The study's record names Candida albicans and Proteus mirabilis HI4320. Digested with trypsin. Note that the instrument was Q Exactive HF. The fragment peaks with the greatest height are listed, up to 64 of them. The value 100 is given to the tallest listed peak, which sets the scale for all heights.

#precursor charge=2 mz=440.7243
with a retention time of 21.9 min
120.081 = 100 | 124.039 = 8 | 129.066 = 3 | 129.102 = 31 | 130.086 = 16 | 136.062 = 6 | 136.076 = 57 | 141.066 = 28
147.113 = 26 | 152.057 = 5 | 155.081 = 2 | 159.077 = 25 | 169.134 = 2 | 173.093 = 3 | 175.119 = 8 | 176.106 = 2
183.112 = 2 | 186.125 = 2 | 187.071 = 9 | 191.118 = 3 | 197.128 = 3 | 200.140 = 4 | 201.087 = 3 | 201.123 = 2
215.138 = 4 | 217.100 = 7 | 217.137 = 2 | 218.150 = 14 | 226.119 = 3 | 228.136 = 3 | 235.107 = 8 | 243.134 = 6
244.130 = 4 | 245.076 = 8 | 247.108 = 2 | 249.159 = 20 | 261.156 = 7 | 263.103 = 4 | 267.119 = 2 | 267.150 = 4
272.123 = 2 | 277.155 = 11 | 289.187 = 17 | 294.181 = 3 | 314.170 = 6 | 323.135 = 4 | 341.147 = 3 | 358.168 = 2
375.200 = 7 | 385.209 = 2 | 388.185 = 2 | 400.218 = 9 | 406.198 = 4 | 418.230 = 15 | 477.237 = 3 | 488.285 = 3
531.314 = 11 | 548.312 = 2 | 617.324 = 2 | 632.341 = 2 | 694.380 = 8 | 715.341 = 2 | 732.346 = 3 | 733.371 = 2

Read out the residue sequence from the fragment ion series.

Neutral mass 879.434 Da (precursor m/z 440.7243, 2+).

We read the y series from the C-terminus, starting from water plus a proton (19.018):
y1 147.113: +128.095 = K
y2 218.150: +71.037 = A
y3 289.187: +71.037 = A
y4 418.230: +129.043 = E
y5 531.314: +113.084 = L/I
y6 694.380: +163.066 = Y
Gap between the last y ion and the whole peptide (MH+): 186.06 = perhaps W, or A + D, or E + G (order unknown)

Combined: [186.06 Da]YLEAAK. These steps give only the mass of each gap. Leu and Ile weigh the same, so both are written L.

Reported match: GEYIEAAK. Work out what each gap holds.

186.06 Da is GE, whose residues add up to 186.064.
Peptide mass: 879.434 Da (calculated).

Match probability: 99%
Annotation: y1-H2O = 129.102 | y1-NH3 = 130.086 | imm(Y) = 136.076 | y1 = 147.113 | a2 = 159.077 | b2 = 187.071 | y2-H2O = 200.140 | y2-NH3 = 201.123 | y2 = 218.150 | int. EAA = 272.123 | y3 = 289.187 | int. IEA = 314.170 | int. IEAA = 385.209 | int. EYI-H2O = 388.185 | y4-H2O = 400.218 | int. EYI = 406.198 | y4 = 418.230 | int. YIEA = 477.237 | y5 = 531.314 | y6 = 694.380